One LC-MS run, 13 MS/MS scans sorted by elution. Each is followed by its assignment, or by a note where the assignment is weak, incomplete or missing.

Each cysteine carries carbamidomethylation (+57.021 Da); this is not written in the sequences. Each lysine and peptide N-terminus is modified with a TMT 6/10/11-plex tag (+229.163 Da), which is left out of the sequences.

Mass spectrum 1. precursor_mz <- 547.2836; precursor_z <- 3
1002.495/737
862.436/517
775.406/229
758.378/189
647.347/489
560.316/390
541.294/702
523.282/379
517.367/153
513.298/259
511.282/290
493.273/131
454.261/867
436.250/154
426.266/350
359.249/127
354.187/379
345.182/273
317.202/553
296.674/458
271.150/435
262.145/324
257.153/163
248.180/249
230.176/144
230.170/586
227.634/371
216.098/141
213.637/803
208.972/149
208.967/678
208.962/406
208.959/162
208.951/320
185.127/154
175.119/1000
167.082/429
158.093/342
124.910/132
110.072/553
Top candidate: SHSPS[-18.0106]ASQSGSQLR [very likely]
Theoretical neutral mass: 1638.8277 Da
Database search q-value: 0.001
Protein's organism: Homo sapiens
Assignments: H immonium 110.072, y1-NH3 158.093, internal PS[-18.0106] 167.082, y1 175.119, internal SQ 216.098, b2^2 227.634, intact tag 230.170, b3-H2O^2 262.145, b3^2 271.150, b1 317.202, b5-H2O^2 345.182, b5^2 354.187, a2 426.266, b2-H2O 436.250, b2 454.261, a3 513.298, b3-H2O 523.282, b3 541.294, y5 560.316, y6 647.347, y7-NH3 758.378, y7 775.406, y8 862.436, y10 1002.495

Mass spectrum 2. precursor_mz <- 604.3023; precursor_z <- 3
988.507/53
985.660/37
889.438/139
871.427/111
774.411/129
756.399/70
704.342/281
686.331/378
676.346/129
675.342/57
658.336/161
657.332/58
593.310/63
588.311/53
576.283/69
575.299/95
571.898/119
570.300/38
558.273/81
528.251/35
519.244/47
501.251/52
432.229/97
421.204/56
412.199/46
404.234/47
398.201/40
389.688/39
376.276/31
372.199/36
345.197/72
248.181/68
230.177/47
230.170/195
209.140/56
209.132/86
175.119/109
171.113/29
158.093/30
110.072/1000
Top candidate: unassigned

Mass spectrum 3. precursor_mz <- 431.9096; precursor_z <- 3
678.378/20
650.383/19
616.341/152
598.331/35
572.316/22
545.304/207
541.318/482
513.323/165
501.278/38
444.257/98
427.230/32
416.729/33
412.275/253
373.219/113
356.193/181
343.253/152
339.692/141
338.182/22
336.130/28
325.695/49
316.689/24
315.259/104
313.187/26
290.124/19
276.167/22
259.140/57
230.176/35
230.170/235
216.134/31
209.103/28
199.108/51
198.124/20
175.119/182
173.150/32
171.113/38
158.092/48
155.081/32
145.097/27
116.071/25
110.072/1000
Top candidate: LS[-18.0106]EHATAPTR [very likely]
Theoretical neutral mass: 1292.7040 Da
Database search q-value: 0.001
Protein's organism: Homo sapiens
Assignments: H immonium 110.072, y1-NH3 158.092, internal PT-CO 171.113, y1 175.119, internal PT 199.108, internal HA 209.103, intact tag 230.170, y2-NH3 259.140, y2 276.167, a1 315.259, internal S[-18.0106]EH 336.130, b4^2 339.692, b1 343.253, y3-NH3 356.193, y3 373.219, b2 412.275, b6-H2O^2 416.729, y4-NH3 427.230, y4 444.257, a3 513.323, b3 541.318, y5 545.304, y6-H2O 598.331, y6 616.341, a4 650.383, b4 678.378

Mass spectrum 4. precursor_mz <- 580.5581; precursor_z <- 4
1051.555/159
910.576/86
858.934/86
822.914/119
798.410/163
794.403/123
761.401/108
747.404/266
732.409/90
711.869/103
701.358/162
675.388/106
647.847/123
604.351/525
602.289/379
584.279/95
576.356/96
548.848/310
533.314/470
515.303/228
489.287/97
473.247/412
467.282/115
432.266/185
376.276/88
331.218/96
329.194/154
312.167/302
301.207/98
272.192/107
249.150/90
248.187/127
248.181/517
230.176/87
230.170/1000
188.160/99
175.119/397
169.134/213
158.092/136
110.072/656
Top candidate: TTTAAGS[-18.0106]SHSRPGVPVEGSPGR [toss-up]; else TTTAAGSS[-18.0106]HSRPGVPVEGSPGR [toss-up]
Protein's organism: Homo sapiens
Assignments, taking the likeliest candidate: H immonium 110.072, y1-NH3 158.092, y1 175.119, intact tag 230.170, y3-NH3 312.167, y3 329.194, b1 331.218, b2 432.266, y5 473.247, b3-H2O 515.303, b3 533.314, a4 576.356, y6-H2O 584.279, y6 602.289, b4 604.351, y13^2 647.847, b5 675.388, y7 701.358, b13^2 711.869, b6 732.409, b14^2 761.401, y16^2 794.403, y8 798.410, y17^2 822.914, y11 1051.555

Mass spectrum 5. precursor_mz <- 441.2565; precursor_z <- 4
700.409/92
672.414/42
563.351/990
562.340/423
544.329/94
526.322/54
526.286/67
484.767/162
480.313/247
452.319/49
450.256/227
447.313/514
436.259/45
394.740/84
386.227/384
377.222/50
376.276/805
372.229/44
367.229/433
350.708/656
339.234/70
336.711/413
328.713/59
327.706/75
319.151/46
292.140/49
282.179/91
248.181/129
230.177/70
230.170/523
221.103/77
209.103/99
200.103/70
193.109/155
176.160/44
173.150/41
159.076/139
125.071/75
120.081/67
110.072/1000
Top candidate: HLT[-18.0106]HAQSTLDAK [very likely]
Theoretical neutral mass: 1760.9939 Da
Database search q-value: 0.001
Protein's organism: Homo sapiens
Assignments: H immonium 110.072, internal T[-18.0106]H-CO 193.109, internal AQ 200.103, internal HA 209.103, internal T[-18.0106]H 221.103, intact tag 230.170, b3^2 282.179, internal T[-18.0106]HA 292.140, a1 339.234, b4^2 350.708, b1 367.229, y1 376.276, b5-H2O^2 377.222, b5^2 386.227, y2 447.313, b6^2 450.256, a2 452.319, b2 480.313, b7-H2O^2 484.767, y3-H2O 544.329, y3 562.340, b3 563.351, a4 672.414, b4 700.409

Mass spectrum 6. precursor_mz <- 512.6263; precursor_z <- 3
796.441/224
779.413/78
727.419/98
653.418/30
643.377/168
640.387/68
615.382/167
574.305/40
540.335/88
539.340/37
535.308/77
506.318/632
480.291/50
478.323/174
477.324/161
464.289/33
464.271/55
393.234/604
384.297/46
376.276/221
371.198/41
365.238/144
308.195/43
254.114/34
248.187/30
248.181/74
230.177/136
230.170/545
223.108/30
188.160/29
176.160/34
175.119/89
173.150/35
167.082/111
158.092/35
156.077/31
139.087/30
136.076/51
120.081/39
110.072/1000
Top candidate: YLHPS[-18.0106]SYTK [very likely]
Theoretical neutral mass: 1534.8550 Da
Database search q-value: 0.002
Protein's organism: Homo sapiens
Assignments: H immonium 110.072, Y immonium 136.076, internal PS[-18.0106]-CO 139.087, internal PS[-18.0106] 167.082, intact tag 230.170, internal PS[-18.0106]S 254.114, a1 365.238, y1 376.276, b1 393.234, y2 477.324, a2 478.323, b2 506.318, a3 615.382, y3 640.387, b3 643.377, y4 727.419, y5-NH3 779.413, y5 796.441

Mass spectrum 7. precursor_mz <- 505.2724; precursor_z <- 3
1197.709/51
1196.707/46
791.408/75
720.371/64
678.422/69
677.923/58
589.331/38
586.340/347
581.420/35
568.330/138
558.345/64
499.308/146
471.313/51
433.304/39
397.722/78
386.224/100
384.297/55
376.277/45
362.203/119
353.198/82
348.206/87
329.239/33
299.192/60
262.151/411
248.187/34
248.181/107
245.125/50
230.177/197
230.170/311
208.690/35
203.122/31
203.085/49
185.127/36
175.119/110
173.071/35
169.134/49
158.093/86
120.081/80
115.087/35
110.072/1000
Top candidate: S[-18.0106]SLSHAMVIDSR [likely]; else SS[-18.0106]LSHAMVIDSR [long shot]
Protein's organism: Homo sapiens
Assignments, taking the likeliest candidate: H immonium 110.072, y1-NH3 158.093, y1 175.119, internal AM 203.085, intact tag 230.170, y2-NH3 245.125, y2 262.151, b1 299.192, b5-H2O^2 353.198, b5^2 362.203, b2 386.224, b6^2 397.722, a3 471.313, b3 499.308, a4 558.345, b4-H2O 568.330, b4 586.340, y5 589.331, y6 720.371, y7 791.408

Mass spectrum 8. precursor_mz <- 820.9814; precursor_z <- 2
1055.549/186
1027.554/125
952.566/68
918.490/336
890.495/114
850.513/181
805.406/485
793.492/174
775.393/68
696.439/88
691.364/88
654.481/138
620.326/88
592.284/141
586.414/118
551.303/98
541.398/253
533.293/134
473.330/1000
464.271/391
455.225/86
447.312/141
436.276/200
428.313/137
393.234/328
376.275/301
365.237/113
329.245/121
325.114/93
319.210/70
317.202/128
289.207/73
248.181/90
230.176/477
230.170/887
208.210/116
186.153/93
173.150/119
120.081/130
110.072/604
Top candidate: YASS[-18.0106]ANLHLPK [toss-up]; else YAS[-18.0106]SANLHLPK [long shot]
Protein's organism: Bos taurus
Assignments, taking the likeliest candidate: H immonium 110.072, intact tag 230.170, a1 365.237, y1 376.275, b1 393.234, a2 436.276, b2 464.271, y2 473.330, b3-H2O 533.293, b3 551.303, y3 586.414, b4 620.326, b5 691.364, b6 805.406, a7 890.495, b7 918.490, a8 1027.554, b8 1055.549

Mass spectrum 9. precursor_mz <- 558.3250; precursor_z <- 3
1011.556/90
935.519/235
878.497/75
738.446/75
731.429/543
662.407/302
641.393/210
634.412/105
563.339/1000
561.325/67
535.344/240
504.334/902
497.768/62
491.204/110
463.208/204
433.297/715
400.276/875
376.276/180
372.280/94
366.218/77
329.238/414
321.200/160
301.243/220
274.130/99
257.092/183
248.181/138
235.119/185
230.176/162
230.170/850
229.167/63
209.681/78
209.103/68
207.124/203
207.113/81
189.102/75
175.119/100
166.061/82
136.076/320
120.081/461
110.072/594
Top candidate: VAYVS[-18.0106]FGPHAGK [very likely]
Theoretical neutral mass: 1671.9503 Da
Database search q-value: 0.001
Protein's organism: Homo sapiens
Assignments: H immonium 110.072, F immonium 120.081, Y immonium 136.076, internal PH-CO 207.124, internal HA 209.103, intact tag 230.170, internal PH 235.119, a1 301.243, y4^2 321.200, b1 329.238, a2 372.280, y1 376.276, b2 400.276, y2 433.297, y8-NH3^2 497.768, y3 504.334, a3 535.344, b3 563.339, a4 634.412, y4 641.393, b4 662.407, b5 731.429, y5 738.446, b6 878.497, b7 935.519, y8 1011.556

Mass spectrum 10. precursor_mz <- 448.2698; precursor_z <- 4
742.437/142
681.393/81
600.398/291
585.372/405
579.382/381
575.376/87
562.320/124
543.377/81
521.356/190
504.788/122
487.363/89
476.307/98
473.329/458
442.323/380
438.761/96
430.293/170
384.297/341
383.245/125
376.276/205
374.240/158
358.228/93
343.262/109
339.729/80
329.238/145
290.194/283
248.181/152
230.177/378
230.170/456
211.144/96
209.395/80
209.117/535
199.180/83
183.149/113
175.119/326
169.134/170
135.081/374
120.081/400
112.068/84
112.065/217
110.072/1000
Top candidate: VLHVSENPVPLTVR isolated at M+1 [near certain]
Theoretical neutral mass: 1788.0461 Da
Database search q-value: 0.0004
Protein's organism: Homo sapiens
Assignments: H immonium 110.072, y1 175.119, intact tag 230.170, b3^2 290.194, b1 329.238, b4^2 339.729, b5-H2O^2 374.240, b5^2 383.245, b6-H2O^2 438.761, b2 442.323, b7^2 504.788, b3 579.382, y5 585.372

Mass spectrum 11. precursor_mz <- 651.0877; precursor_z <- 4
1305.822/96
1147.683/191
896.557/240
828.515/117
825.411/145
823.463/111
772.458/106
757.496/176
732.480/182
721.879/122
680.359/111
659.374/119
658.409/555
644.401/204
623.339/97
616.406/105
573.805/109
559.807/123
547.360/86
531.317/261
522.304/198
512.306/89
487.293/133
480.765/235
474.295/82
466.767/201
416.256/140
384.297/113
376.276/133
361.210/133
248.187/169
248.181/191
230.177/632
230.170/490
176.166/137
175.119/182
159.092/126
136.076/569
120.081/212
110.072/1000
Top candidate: TLQGHGHWVNTMALSTDYALR isolated at M+1 [very likely]
Theoretical neutral mass: 2599.3168 Da
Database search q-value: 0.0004
Protein's organism: Homo sapiens
Assignments: H immonium 110.072, Y immonium 136.076, W immonium 159.092, y1 175.119, intact tag 230.170, b7^2 480.765, y4 522.304, b8^2 573.805, b9^2 623.339, b10^2 680.359, b11-H2O^2 721.879, b6 823.463, y7 825.411

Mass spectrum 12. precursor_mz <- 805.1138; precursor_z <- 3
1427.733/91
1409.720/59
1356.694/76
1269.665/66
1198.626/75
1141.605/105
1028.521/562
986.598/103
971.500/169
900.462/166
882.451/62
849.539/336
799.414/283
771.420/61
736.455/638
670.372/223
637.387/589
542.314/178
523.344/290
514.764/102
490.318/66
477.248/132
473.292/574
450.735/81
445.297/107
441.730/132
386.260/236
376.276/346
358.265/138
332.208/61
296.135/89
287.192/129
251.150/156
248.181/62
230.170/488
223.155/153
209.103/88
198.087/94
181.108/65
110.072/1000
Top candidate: GVSS[-18.0106]QETAGIGASAHLVNFK [very likely]
Theoretical neutral mass: 2412.3167 Da
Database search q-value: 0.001
Protein's organism: Homo sapiens
Assignments: H immonium 110.072, internal AH-CO 181.108, internal S[-18.0106]Q 198.087, internal AH 209.103, internal HL-CO 223.155, intact tag 230.170, internal HL 251.150, b1 287.192, internal SAH 296.135, a2 358.265, y1 376.276, b2 386.260, a3 445.297, b3 473.292, y2 523.344, b4 542.314, y3 637.387, b5 670.372, y4 736.455, a6 771.420, b6 799.414, y5 849.539, b7-H2O 882.451, b7 900.462, b8 971.500, y6 986.598, b9 1028.521, b10 1141.605, b11 1198.626, b12 1269.665, b13 1356.694, b14-H2O 1409.720, b14 1427.733

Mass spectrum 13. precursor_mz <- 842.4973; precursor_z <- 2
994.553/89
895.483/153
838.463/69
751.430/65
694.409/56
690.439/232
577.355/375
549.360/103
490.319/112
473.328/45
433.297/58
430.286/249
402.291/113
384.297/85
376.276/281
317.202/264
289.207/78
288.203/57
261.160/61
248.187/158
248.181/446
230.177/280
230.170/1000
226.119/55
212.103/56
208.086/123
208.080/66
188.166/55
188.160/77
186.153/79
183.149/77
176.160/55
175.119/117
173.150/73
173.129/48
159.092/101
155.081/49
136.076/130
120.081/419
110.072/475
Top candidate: SLFLVGSGGFGGK [near certain]
Theoretical neutral mass: 1682.9761 Da
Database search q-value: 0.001
Protein's organism: Homo sapiens
Peptide ends: one end was not made by the enzyme
Assignments: F immonium 120.081, intact tag 230.170, internal LF 261.160, a1 289.207, b1 317.202, y1 376.276, a2 402.291, b2 430.286, y2 433.297, y3 490.319, a3 549.360, b3 577.355, b4 690.439, y5 694.409, y6 751.430, y7 838.463, y8 895.483, y9 994.553

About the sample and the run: Sample origin: Homo sapiens. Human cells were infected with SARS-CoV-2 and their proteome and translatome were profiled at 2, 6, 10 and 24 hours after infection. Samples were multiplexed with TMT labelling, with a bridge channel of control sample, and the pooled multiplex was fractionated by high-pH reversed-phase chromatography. Recorded for this sample: run type: fraction series; material: cells; fraction: 8. The enzyme used for digestion was trypsin. Recorded with HCD fragmentation (instrument: Q Exactive HF).